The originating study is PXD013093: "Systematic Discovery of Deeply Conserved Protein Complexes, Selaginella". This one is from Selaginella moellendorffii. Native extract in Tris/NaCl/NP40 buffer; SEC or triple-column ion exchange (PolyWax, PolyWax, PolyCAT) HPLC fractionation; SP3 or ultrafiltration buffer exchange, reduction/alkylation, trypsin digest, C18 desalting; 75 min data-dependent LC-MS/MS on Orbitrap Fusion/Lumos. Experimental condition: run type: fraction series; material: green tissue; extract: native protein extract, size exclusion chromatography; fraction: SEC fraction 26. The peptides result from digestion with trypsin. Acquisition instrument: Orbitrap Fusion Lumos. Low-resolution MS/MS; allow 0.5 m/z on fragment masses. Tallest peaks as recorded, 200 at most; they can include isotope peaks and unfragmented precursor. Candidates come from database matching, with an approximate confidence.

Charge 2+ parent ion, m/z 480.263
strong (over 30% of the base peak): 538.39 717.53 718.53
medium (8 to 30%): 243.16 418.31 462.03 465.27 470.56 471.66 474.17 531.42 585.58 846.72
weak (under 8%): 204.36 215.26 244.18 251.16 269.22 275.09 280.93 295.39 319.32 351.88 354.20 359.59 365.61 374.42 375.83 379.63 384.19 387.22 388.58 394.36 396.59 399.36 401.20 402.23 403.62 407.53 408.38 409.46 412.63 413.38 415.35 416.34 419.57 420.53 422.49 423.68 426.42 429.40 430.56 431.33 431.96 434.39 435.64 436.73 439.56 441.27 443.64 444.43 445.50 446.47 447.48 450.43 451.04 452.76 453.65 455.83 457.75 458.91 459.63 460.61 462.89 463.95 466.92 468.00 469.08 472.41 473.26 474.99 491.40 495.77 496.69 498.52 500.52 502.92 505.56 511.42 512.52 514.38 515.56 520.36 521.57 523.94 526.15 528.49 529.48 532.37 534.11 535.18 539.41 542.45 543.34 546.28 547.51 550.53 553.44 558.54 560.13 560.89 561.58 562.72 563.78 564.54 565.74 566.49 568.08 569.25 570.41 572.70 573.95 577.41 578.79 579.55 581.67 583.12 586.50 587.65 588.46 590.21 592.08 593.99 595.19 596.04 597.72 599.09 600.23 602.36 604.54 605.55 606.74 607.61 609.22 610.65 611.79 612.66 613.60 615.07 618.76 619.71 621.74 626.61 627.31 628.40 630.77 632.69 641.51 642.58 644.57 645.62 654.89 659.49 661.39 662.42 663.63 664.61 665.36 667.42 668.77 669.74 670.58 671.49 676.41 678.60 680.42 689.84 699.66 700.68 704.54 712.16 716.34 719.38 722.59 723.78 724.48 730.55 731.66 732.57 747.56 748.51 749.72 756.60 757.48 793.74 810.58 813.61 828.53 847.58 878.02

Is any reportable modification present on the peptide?
Negative.

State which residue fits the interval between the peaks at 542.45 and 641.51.
The gap is 99.06, which matches valine (V), residue mass 99.07.

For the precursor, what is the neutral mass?
958.511 Da, the result of (m/z minus 1.00728) times 2.

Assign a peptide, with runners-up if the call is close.
IEWLVDGK [high]

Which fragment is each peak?
a2 = 215.26 | b2 = 243.16 | y3 = 319.32 | y4 = 418.31 | b3 = 429.40 | prec-H2O^2+ = 471.66 | y5 = 531.42 | y5 iso1 = 532.37 | b4 = 542.45 | b4 iso1 = 543.34 | b5 = 641.51 | b5 iso1 = 642.58 | y6 = 717.53 | y6 iso1 = 718.53 | b6 = 756.60 | b6 iso1 = 757.48 | y7 = 846.72 | y7 iso1 = 847.58

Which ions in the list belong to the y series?
y3, y4, y5, y6 and y7.

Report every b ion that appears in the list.
b2, b3, b4, b5 and b6.